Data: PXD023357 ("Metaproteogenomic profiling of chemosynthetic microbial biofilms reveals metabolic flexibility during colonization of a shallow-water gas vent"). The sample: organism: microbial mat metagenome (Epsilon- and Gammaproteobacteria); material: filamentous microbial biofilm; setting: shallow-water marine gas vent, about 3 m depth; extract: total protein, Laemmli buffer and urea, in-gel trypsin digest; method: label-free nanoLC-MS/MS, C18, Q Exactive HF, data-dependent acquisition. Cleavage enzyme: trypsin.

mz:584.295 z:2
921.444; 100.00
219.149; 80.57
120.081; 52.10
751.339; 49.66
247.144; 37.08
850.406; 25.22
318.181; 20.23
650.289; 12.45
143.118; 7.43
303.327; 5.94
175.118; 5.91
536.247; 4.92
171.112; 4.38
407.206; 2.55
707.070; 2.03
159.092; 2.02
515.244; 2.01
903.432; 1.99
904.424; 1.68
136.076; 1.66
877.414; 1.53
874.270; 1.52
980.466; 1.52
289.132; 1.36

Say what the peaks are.
175.118 y1 +R | 407.206 y3 +MT | 536.247 y4 +E | 650.289 y5 +N | 751.339 y6 +T | 850.406 y7 +V | 921.444 y8 +A | 247.144 b2 +FV | 318.181 b3 +A | 903.432 y8-H2O | 904.424 y8-NH3 | 219.149 a2 | 143.118 int(VA-CO) | 171.112 int(VA) | 120.081 immonium F

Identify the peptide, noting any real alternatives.
FVAVTNEMTR
Assignment confidence: 99%

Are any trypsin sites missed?
No.

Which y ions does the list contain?
y1, y3, y4, y5, y6, y7 and y8.